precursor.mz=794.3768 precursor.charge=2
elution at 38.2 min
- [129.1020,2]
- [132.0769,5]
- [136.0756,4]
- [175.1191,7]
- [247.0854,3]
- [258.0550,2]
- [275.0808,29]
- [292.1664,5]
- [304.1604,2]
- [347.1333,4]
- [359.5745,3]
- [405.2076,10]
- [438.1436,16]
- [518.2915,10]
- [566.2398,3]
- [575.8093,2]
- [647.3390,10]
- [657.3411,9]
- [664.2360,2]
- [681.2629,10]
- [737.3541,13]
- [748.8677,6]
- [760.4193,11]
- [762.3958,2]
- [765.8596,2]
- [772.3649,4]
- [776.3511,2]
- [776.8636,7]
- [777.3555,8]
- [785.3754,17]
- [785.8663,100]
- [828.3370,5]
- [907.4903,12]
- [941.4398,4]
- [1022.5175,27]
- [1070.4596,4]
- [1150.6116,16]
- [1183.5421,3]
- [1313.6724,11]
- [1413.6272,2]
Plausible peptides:
#1 NC(cam)YKDFLEITER (near certain)
Modified residues: carbamidomethylation on C2 | Chemical formula: C69H106N18O23S | Calculated monoisotopic mass: 1586.7399 Da | Matched intensity: 87% | Precursor neutral mass: 1586.739 Da | Residues whose order the peaks leave open: none
Fragment matches: 136.0756 [imm(Y)]; 175.1191 [y1]; 247.0854 [a2]; 258.0550 [b2-NH3]; 275.0808 [b2]; 292.1664 [int(YK)]; 304.1604 [y2]; 405.2076 [y3]; 438.1436 [b3]; 518.2915 [y4]; 566.2398 [b4]; 575.8093 [y9 2+]; 647.3390 [y5]; 657.3411 [y10 2+]; 664.2360 [b5-NH3]; 681.2629 [b5]; 737.3541 [y11 2+]; 760.4193 [y6]; 785.3754 [precursor-H2O 2+]; 785.8663 [precursor-NH3 2+]; 828.3370 [b6]; 907.4903 [y7]; 1022.5175 [y8]; 1070.4596 [b8]; 1150.6116 [y9]; 1183.5421 [b9]; 1313.6724 [y10]; 1413.6272 [b11]

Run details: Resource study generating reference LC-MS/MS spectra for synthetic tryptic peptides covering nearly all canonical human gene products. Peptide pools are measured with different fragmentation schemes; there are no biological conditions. Conditions of this sample: run type: standard. Fragment ions were generated by HCD. The peptides are synthetic standards.